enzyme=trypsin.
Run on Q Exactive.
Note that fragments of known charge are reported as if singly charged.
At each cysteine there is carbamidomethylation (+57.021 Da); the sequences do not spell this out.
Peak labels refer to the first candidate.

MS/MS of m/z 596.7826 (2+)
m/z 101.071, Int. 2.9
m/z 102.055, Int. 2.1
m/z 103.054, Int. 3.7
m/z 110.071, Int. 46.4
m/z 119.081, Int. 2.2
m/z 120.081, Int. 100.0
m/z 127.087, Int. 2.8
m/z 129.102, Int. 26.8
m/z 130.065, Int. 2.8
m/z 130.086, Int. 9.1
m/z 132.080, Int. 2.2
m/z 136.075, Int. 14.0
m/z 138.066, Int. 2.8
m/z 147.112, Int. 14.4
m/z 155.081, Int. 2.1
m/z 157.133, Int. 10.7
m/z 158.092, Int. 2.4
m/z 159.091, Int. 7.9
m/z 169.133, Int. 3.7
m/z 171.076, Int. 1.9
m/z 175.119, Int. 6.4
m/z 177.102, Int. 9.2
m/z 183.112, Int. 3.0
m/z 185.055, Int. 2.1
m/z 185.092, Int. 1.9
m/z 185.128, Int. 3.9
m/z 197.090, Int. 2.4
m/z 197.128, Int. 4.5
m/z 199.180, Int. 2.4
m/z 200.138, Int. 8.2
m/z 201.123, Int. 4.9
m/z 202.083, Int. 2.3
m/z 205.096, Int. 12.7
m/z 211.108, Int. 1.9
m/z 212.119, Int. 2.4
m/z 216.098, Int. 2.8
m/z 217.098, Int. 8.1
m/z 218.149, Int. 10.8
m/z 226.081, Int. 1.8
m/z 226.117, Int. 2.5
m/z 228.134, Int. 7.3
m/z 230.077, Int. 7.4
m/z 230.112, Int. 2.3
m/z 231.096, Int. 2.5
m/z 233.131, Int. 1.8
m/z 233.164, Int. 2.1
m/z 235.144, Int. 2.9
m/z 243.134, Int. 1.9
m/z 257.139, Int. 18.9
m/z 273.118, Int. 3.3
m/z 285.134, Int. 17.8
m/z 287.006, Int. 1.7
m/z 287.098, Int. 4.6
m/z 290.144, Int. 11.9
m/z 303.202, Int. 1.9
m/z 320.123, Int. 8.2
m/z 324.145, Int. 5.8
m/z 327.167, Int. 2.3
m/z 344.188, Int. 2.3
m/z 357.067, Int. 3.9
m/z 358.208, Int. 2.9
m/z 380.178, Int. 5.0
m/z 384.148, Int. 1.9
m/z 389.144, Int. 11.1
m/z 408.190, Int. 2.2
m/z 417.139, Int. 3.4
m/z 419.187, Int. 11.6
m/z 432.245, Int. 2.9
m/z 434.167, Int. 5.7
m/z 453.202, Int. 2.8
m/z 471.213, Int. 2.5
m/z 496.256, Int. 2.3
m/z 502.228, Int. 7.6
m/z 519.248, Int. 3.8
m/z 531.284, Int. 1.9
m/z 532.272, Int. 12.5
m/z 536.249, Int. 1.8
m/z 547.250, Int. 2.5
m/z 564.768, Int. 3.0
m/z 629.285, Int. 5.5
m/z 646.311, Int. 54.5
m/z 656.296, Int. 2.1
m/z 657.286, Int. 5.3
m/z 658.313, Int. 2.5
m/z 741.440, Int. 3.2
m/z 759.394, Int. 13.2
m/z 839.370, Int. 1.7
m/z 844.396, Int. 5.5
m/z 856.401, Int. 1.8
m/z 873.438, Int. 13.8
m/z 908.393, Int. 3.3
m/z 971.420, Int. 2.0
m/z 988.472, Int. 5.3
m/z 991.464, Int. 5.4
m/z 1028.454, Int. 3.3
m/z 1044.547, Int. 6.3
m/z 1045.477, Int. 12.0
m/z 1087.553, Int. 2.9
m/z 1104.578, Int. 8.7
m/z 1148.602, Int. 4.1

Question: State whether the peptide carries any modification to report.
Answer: No reportable modification.

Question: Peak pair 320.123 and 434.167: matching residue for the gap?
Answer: Taking the difference yields 114.044, in agreement with asparagine (N), residue mass 114.043.

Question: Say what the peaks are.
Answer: 290.14 -> y2; 419.19 -> y3; 532.27 -> y4; 646.31 -> y5; 759.39 -> y6; 873.44 -> y7; 988.47 -> y8; 1045.48 -> y9; 205.10 -> b2; 320.12 -> b3; 434.17 -> b4; 547.25 -> b5; 273.12 -> y2-NH3; 629.29 -> y5-NH3; 856.40 -> y7-NH3; 1028.45 -> y9-NH3; 417.14 -> b4-NH3; 177.10 -> a2; 200.14 -> internal NI-CO; 202.08 -> internal DN-CO; 228.13 -> internal NI; 230.08 -> internal DN; 243.13 -> internal LE; 287.10 -> internal GDN; 102.06 -> immonium E; 120.08 -> immonium F

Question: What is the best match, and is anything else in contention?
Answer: FGDNINLERD
Conf.: very strong